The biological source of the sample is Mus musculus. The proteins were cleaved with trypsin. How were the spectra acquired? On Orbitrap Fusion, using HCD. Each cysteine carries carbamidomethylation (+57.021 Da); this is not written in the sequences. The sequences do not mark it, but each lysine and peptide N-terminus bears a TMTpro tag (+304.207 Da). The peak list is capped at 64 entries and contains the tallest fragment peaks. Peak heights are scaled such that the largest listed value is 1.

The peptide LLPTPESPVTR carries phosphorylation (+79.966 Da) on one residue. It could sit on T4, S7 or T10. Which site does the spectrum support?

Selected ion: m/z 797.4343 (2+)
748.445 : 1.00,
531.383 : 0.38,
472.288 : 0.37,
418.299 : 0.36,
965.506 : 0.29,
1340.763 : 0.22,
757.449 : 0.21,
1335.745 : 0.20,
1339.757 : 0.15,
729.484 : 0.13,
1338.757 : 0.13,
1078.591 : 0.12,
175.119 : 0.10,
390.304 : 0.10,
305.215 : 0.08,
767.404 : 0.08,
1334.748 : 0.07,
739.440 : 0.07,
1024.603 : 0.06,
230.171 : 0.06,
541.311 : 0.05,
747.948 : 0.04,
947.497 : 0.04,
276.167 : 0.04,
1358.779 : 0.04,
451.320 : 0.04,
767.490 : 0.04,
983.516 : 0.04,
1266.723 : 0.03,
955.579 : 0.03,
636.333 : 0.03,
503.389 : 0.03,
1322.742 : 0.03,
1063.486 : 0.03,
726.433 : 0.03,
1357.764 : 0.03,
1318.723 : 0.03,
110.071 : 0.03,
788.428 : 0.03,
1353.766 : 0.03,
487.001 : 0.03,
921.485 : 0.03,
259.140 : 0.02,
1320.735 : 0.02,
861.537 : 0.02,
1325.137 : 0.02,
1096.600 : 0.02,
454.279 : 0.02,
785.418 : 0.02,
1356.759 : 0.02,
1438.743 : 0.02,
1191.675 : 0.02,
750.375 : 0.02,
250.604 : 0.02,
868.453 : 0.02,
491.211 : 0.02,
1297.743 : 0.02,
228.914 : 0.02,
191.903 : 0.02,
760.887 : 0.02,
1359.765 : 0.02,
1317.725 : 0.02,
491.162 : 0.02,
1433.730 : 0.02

Position of the modification: S7. Written out: LLPTPES(ph)PVTR. Localization to S7 is in line with b4 at 729.484 and b6 at 955.579; localization to T4 is not. A modification at S7 accounts for y2 at 276.167 and y4 at 472.288, whereas one at T10 does not.

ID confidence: very strong, 99%
Fragment matches: y1 +R = 175.119; y2 +T = 276.167; y4 +PV = 472.288; y9 = 1063.486; b1 +L = 418.299; b2 +L = 531.383; b4 +PT = 729.484; b6 +PE = 955.579; y2-NH3 = 259.140; y4-H2O = 454.279; y5-H3PO4 = 541.311; y7-H3PO4 = 767.404; y8-H3PO4 = 868.453; y9-H3PO4 = 965.506; y10-H3PO4 = 1078.591; b7-H3PO4 = 1024.603; a1 = 390.304; a2 = 503.389; precursor-H3PO4++ = 748.445; precursor-H2O++ = 788.428; intact tag = 305.215